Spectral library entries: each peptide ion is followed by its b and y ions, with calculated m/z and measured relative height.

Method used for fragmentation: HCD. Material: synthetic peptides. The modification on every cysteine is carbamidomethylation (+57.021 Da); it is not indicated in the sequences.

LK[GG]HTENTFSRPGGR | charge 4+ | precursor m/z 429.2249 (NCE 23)
175.119 (I=20) (y1+)
247.148 (I=20) (b3++)
293.159 (I=30) (y8+++)
297.672 (I=30) (b4++)
315.178 (I=100) (y6++)
356.229 (I=30) (b2+)
362.193 (I=200) (b5++)
386.215 (I=90) (y4+)
388.712 (I=370) (y7++)
407.871 (I=150) (y11+++)
419.214 (I=80) (b6++)
439.236 (I=330) (y8++)
443.562 (I=40) (b10+++)
453.557 (I=370) (y12+++)
469.738 (I=60) (b7++)
493.288 (I=110) (b3+)
494.920 (I=10) (b12+++)
496.257 (I=999) (y9++)
560.778 (I=210) (y10++)
594.336 (I=20) (b4+)
611.302 (I=180) (y11++)
679.832 (I=260) (y12++)

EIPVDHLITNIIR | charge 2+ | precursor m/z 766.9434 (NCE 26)
175.119 (I=20) (y1+)
243.134 (I=30) (b2+)
490.306 (I=30) (y8++)
547.819 (I=40) (y9++)
616.378 (I=50) (y5+)
645.880 (I=999) (y11++)
691.341 (I=10) (b6+)
702.422 (I=40) (y12++)
729.462 (I=80) (y6+)
804.425 (I=20) (b7+)
842.546 (I=50) (y7+)
979.605 (I=50) (y8+)
1094.632 (I=50) (y9+)
1193.700 (I=10) (y10+)
1290.753 (I=70) (y11+)

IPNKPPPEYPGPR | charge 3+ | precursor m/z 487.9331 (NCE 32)
175.119 (I=30) (y1+)
211.144 (I=40) (b2+)
213.627 (I=330) (y4++)
272.172 (I=30) (y2+)
275.671 (I=20) (b5++)
295.158 (I=60) (y5++)
324.197 (I=10) (b6++)
329.193 (I=110) (y3+)
408.206 (I=60) (y7++)
426.246 (I=999) (y4+)
437.245 (I=110) (b8++)
453.282 (I=20) (b4+)
456.732 (I=230) (y8++)
505.259 (I=769) (y9++)
518.777 (I=20) (b9++)
550.335 (I=20) (b5+)
569.306 (I=150) (y10++)
589.309 (I=280) (y5+)
626.328 (I=110) (y11++)
674.854 (I=280) (y12++)
718.352 (I=100) (y6+)
815.405 (I=220) (y7+)
873.483 (I=60) (b8+)
912.457 (I=260) (y8+)
1009.510 (I=889) (y9+)
1036.546 (I=20) (b9+)
1137.605 (I=20) (y10+)

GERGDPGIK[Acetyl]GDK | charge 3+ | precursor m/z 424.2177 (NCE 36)
147.113 (I=190) (y1+)
187.071 (I=10) (b2+)
245.137 (I=40) (y4++)
258.114 (I=20) (b5++)
262.140 (I=160) (y2+)
301.679 (I=10) (y5++)
306.640 (I=70) (b6++)
319.161 (I=470) (y3+)
335.151 (I=80) (b7++)
378.716 (I=60) (y7++)
400.194 (I=60) (b4+)
489.267 (I=689) (y4+)
515.221 (I=999) (b5+)
602.351 (I=130) (y5+)
612.274 (I=20) (b6+)
659.372 (I=190) (y6+)
669.295 (I=659) (b7+)
756.425 (I=10) (y7+)
782.379 (I=20) (b8+)

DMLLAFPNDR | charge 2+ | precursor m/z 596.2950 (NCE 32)
175.119 (I=170) (y1+)
247.075 (I=779) (b2+)
324.659 (I=20) (y5++)
360.159 (I=440) (b3+)
473.243 (I=70) (b4+)
501.242 (I=450) (y4+)
544.280 (I=40) (b5+)
648.310 (I=559) (y5+)
719.347 (I=999) (y6+)
832.431 (I=659) (y7+)
945.515 (I=160) (y8+)

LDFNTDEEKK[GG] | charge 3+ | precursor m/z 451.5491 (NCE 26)
229.118 (I=999) (b2+)
261.156 (I=180) (y1+)
376.187 (I=80) (b3+)
381.685 (I=20) (y5++)
389.251 (I=160) (y2+)
432.209 (I=170) (y6++)
489.230 (I=230) (y7++)
490.230 (I=100) (b4+)
518.293 (I=250) (y3+)
562.765 (I=529) (y8++)
591.277 (I=70) (b5+)
647.336 (I=380) (y4+)
706.304 (I=90) (b6+)
762.363 (I=539) (y5+)
835.347 (I=20) (b7+)
863.411 (I=799) (y6+)
964.389 (I=20) (b8+)
977.453 (I=320) (y7+)

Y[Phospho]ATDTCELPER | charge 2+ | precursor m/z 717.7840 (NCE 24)
175.119 (I=60) (y1+)
304.162 (I=20) (y2+)
315.074 (I=160) (b2+)
401.214 (I=999) (y3+)
416.122 (I=180) (b3+)
452.713 (I=30) (y7++)
514.298 (I=210) (y4+)
531.149 (I=50) (b4+)
560.751 (I=210) (y9++)
596.269 (I=20) (y10++)
632.196 (I=90) (b5+)
643.341 (I=130) (y5+)
792.227 (I=20) (b6+)
803.372 (I=270) (y6+)
904.419 (I=280) (y7+)
921.270 (I=90) (b7+)
1019.446 (I=320) (y8+)
1034.354 (I=260) (b8+)
1120.494 (I=210) (y9+)

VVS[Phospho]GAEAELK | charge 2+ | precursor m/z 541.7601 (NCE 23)
147.113 (I=70) (y1+)
199.144 (I=420) (b2+)
260.197 (I=100) (y2+)
366.142 (I=110) (b3+)
389.239 (I=20) (y3+)
460.277 (I=70) (y4+)
492.226 (I=270) (y9++)
494.201 (I=10) (b5+)
589.319 (I=100) (y5+)
623.244 (I=20) (b6+)
660.356 (I=30) (y6+)
717.378 (I=160) (y7+)
823.323 (I=30) (b8+)
884.376 (I=999) (y8+)
936.407 (I=20) (b9+)
983.445 (I=50) (y9+)

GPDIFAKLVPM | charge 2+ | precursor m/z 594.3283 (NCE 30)
155.081 (I=30) (b2+)
247.111 (I=999) (y2+)
270.108 (I=200) (b3+)
346.180 (I=20) (y3+)
383.193 (I=30) (b4+)
530.261 (I=20) (b5+)
587.359 (I=10) (y5+)
601.298 (I=30) (b6+)
658.396 (I=30) (y6+)
729.393 (I=40) (b7+)
805.464 (I=40) (y7+)
842.477 (I=120) (b8+)
941.545 (I=310) (b9+)

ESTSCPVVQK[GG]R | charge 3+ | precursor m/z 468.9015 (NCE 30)
175.119 (I=90) (y1+)
217.082 (I=30) (b2+)
273.161 (I=20) (y3++)
322.696 (I=70) (y4++)
417.257 (I=150) (y2+)
420.756 (I=549) (y6++)
500.771 (I=240) (y7++)
544.287 (I=30) (y8++)
545.315 (I=669) (y3+)
565.192 (I=60) (b5+)
644.384 (I=999) (y4+)
662.245 (I=10) (b6+)
743.452 (I=170) (y5+)
840.505 (I=529) (y6+)
1000.536 (I=20) (y7+)

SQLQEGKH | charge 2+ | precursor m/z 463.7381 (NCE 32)
156.077 (I=629) (y1+)
216.098 (I=999) (b2+)
284.172 (I=50) (y2+)
299.651 (I=20) (y5++)
329.182 (I=110) (b3+)
341.193 (I=150) (y3+)
356.193 (I=90) (y6++)
470.236 (I=180) (y4+)
586.283 (I=20) (b5+)
598.294 (I=170) (y5+)
711.378 (I=659) (y6+)

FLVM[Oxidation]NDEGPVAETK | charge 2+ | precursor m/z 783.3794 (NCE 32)
147.113 (I=110) (y1+)
248.160 (I=400) (y2+)
261.160 (I=999) (b2+)
360.228 (I=190) (b3+)
377.203 (I=170) (y3+)
448.240 (I=490) (y4+)
507.264 (I=90) (b4+)
547.309 (I=30) (y5+)
603.769 (I=120) (y11++)
621.307 (I=140) (b5+)
644.361 (I=250) (y6+)
653.303 (I=70) (y12++)
701.383 (I=500) (y7+)
709.845 (I=10) (y13++)
736.333 (I=30) (b6+)
830.425 (I=270) (y8+)
865.376 (I=20) (b7+)
922.398 (I=20) (b8+)
945.452 (I=260) (y9+)
1059.495 (I=569) (y10+)
1206.531 (I=320) (y11+)
1305.599 (I=150) (y12+)

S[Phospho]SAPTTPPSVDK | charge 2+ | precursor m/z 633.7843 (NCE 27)
147.113 (I=20) (y1+)
255.038 (I=90) (b2+)
262.140 (I=30) (y2+)
326.075 (I=250) (b3+)
471.251 (I=999) (y9++)
506.769 (I=50) (y10++)
545.293 (I=30) (y5+)
642.346 (I=480) (y6+)
743.393 (I=170) (y7+)
844.441 (I=100) (y8+)
941.494 (I=949) (y9+)
1012.531 (I=10) (y10+)